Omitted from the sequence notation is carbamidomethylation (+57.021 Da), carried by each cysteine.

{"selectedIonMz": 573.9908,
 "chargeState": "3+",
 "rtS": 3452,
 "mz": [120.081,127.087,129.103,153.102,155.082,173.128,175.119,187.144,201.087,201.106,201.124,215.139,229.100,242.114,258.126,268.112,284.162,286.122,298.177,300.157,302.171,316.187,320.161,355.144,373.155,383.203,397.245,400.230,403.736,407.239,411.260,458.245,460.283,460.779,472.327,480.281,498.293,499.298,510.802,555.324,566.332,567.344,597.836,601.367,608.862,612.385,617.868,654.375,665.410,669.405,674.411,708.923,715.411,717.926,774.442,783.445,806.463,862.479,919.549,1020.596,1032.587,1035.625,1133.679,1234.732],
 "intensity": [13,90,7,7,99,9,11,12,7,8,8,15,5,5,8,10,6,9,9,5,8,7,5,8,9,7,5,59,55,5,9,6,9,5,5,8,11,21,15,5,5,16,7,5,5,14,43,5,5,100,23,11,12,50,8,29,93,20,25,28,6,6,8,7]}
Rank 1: GPMSLTLTIHGLVPAGR (prob. 99%)
Theoretical neutral mass: 1718.9502 Da
Error: +0.2 ppm
Intensity explained: 84%
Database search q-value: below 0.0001
Precursor neutral mass: 1718.951 Da
Residues whose order the peaks leave open: G1-P2, P14-G16
Assignments:
669.405: y7
155.082: b2
806.463: y8
127.087: a2
400.230: y4
403.736: y8^2
717.926: y14^2
617.868: y12^2
783.445: y15^2
1020.596: y10
919.549: y9
674.411: y13^2
499.298: y5
567.344: y11^2
510.802: y10^2
215.139: internal LT
612.385: y6
187.144: internal LT-CO
708.923: y14-H2O^2
175.119: y1
268.112: b3-H2O
173.128: internal SL-CO
286.122: b3
373.155: b4
298.177: internal TLT-H2O
201.124: internal SL
302.171: internal SLT
1133.679: y11
201.106: internal PM-CO
355.144: b4-H2O
258.126: a3
774.442: y15-H2O^2
316.187: internal TLT
383.203: y4-NH3
1234.732: y12
284.162: internal SLT-H2O
608.862: y12-H2O^2
229.100: internal PM
407.239: internal HGLV
665.410: y13-H2O^2

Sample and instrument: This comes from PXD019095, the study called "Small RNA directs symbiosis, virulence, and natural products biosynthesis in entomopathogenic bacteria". The sample was taken from Photorhabdus laumondii. Cell pellets lysed in deoxycholate buffer, reduced with TCEP, alkylated with chloroacetamide, trypsin digested, desalted on C18 spin columns; nanoLC C18 30 min gradient on Q Exactive Plus, label-free quantification. Proteins were proteolysed with trypsin.